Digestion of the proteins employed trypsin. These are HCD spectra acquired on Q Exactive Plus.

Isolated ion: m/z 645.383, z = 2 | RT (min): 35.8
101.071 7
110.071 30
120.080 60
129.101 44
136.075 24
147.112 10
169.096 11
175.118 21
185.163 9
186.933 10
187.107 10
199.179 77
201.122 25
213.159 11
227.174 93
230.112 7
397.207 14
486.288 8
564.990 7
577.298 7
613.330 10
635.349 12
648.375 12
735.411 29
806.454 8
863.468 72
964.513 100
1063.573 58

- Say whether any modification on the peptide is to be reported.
  No, none.

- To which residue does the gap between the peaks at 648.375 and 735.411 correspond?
  The peaks are 87.036 apart, matching serine (S) with residue mass 87.032.

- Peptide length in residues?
  Residues: 13.

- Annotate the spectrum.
  y1+ +R	175.118
y6+	648.375
y7+ +S	735.411
y8+ +A	806.454
y9+ +G	863.468
y10+ +T	964.513
y11+ +V	1063.573
b2+ +IL	227.174
a2+	199.179
internal LV-CO	185.163
internal VT	201.122
internal LV	213.159
internal TGA	230.112
immonium F	120.080

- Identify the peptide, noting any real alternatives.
  ILVTGASGFVGLR (confident, 99%)

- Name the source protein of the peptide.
  UDP-glucose 4-epimerase (VC_0262, Q9KV94), residues 11 to 23.